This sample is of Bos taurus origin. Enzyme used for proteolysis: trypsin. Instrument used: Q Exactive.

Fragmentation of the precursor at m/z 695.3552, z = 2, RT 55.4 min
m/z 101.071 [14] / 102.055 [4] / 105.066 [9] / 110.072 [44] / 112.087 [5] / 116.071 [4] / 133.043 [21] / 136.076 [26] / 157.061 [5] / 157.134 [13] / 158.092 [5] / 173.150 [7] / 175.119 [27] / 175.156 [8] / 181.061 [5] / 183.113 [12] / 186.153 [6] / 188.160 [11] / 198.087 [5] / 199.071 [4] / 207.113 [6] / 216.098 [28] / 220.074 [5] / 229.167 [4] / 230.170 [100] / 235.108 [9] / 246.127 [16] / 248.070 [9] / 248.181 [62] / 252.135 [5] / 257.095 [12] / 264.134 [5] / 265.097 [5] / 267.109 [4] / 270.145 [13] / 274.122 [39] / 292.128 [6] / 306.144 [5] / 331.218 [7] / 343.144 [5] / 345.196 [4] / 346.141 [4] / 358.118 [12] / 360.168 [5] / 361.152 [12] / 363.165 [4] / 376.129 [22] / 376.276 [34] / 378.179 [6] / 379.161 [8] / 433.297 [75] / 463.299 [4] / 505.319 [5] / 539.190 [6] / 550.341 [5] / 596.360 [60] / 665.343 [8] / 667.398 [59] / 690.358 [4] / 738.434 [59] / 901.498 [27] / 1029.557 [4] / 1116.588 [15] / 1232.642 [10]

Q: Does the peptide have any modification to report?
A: Yes. What should be reported: carbamidomethylation on C2 and a TMT 6/10/11-plex tag on K10.

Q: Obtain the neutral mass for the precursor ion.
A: Result 1388.696 Da; calc: (m/z − 1.00728) × 2.

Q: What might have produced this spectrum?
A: IC[Carbamidomethyl]SQYAAYGK[TMT6plex]
Confidence: 99%
Also possible: n/a

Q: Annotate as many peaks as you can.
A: 101.071 [Q immonium] | 133.043 [C(cam) immonium] | 136.076 [Y immonium] | 198.087 [SQ-H2O internal] | 207.113 [YA-CO internal] | 216.098 [SQ internal] | 220.074 [C[Carbamidomethyl]S-CO internal] | 230.170 [whole tag] | 235.108 [YA internal] | 246.127 [a2] | 248.070 [C[Carbamidomethyl]S internal] | 264.134 [QY-CO internal] | 274.122 [b2] | 292.128 [QY internal] | 306.144 [YAA internal] | 343.144 [b3-H2O] | 358.118 [C[Carbamidomethyl]SQ-H2O internal] | 361.152 [b3] | 363.165 [QYA internal] | 376.129 [C[Carbamidomethyl]SQ internal] | 376.276 [y1] | 379.161 [SQY internal] | 433.297 [y2] | 539.190 [C[Carbamidomethyl]SQY internal] | 596.360 [y3] | 667.398 [y4] | 738.434 [y5] | 901.498 [y6] | 1029.557 [y7] | 1116.588 [y8]

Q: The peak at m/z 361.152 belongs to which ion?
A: The annotation at m/z 361.152 is b3, which stands for the first 3 residues (ICS), charge 1+.

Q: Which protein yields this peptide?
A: Vitamin D-binding protein (GC, Q3MHN5), residues 219 to 228; number of other genes with the same peptide: 1.

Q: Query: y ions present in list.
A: y1, y2, y3, y4, y5, y6, y7 and y8.

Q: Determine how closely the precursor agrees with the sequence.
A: The error is -0.2 ppm, given a calculated m/z of 695.3553.